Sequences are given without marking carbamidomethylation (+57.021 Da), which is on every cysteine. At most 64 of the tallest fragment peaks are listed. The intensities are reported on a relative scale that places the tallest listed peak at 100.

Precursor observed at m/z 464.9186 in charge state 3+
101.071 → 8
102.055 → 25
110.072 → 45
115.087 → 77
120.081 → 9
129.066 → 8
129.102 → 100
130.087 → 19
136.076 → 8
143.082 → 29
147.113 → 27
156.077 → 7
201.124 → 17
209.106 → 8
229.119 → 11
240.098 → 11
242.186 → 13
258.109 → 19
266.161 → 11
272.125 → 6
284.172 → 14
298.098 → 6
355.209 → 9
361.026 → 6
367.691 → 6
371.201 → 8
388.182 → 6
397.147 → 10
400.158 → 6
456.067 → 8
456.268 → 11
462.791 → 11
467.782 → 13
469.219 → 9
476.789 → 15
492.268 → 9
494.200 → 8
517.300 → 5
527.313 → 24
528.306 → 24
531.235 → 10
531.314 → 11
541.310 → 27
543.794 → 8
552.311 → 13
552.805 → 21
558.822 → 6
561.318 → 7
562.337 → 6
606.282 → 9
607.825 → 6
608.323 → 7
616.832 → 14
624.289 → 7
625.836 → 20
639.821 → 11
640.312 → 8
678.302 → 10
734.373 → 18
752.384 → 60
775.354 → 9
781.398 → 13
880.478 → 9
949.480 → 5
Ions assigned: {"Q immonium": 101.07, "E immonium": 102.06, "H immonium": 110.07, "a1": 115.09, "y1-H2O": 129.10, "y1-NH3": 130.09, "Y immonium": 136.08, "b1": 143.08, "y1": 147.11, "y2-H2O": 266.16, "b2": 272.13, "y2": 284.17, "y3": 355.21, "internal PYHA": 469.22, "y4": 492.27, "y9-NH3^2": 552.81, "y9^2": 561.32, "internal PYHAH": 606.28, "y10-H2O^2": 616.83, "y10^2": 625.84, "y6": 752.38, "y7": 880.48}
Top hit: [+43.0058]-VEQLKPYHAHK (confidence 99%)
Modifications: carbamylation on the N-terminus; Formula: C63H97N19O17; Calculated mass: 1391.7310 Da; Error: +2.1 ppm; Explained intensity: 55%; From protein: Cytokine-like nuclear factor N-PAC (GLYR1, Q49A26); Residues: 57-67; Residues the ladder does not order: Q3-L4, P6-Y7

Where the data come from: Biological source: Homo sapiens. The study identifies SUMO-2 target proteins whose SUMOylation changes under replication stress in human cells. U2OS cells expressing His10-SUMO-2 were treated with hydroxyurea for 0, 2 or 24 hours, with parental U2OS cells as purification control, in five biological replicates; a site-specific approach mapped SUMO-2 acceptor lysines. Sample conditions: strain: U2OS; treatment: untreated; time: 0 h; extract: His10-SUMO-2 conjugate purification (denaturing). Digestion: trypsin. Fragmentation was done with HCD.